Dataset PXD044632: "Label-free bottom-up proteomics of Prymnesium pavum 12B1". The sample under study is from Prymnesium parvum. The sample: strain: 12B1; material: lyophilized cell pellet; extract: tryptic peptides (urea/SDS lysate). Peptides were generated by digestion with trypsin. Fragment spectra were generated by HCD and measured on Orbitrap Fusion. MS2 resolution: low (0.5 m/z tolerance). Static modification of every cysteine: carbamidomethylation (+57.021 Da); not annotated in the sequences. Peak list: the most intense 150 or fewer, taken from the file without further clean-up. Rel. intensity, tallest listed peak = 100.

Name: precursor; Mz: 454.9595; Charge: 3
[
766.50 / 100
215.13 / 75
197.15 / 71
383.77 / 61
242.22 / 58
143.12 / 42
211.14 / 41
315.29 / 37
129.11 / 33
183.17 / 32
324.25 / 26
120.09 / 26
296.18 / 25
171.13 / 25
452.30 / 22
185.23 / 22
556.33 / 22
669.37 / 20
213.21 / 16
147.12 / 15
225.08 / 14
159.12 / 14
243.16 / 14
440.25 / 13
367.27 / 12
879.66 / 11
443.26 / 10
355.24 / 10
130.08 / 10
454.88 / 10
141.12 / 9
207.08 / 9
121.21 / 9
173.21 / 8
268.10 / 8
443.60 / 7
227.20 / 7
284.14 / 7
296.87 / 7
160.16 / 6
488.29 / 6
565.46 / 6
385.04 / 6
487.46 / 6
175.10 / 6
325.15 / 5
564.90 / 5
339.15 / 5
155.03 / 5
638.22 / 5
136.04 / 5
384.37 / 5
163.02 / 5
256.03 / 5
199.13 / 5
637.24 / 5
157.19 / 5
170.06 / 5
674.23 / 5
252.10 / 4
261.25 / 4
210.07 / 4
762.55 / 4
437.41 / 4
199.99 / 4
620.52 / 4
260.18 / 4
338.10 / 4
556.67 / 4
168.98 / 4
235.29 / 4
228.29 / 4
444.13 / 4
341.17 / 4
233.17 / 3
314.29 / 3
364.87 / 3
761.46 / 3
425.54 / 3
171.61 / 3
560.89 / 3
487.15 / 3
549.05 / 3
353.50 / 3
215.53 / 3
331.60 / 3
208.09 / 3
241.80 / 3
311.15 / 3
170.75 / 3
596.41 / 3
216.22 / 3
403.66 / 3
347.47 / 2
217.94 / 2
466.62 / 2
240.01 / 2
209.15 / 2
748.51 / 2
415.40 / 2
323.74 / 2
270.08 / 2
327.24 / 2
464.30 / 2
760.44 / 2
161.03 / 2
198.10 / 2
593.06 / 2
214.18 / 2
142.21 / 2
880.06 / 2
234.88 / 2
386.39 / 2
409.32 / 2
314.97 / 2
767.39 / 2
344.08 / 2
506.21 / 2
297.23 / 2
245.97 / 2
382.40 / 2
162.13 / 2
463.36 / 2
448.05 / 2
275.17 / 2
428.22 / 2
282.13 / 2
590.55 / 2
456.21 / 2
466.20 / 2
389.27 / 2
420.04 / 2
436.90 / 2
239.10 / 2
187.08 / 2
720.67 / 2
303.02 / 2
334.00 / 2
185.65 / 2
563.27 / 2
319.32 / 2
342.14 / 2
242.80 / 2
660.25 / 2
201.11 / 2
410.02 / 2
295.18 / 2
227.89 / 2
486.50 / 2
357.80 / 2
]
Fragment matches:
- 147.12: y1
- 315.29: y3
- 443.26: y4
- 556.33: y5
- 669.37: y6
- 766.50: y7
- 383.77: y7 2+
- 879.66: y8
- 440.25: y8 2+
- 129.11: y1-H2O
- 225.08: b2-H2O
- 296.18: b3-H2O
- 367.27: b4-H2O
- 215.13: a2
- 767.39: y7 isotope
Rank 1: ELAAVLPLLKPAK (99%)
PTMs: none
Chemical formula: C65H115N15O16
Monoisotopic mass: 1361.8646 Da
Error: -5.8 ppm
Matched intensity: 35%
Backbone bonds with an ion: 7 of 12
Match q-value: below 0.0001
Neutral mass: 1361.857 Da
Stretches of unproven order: E1-V5, P11-A12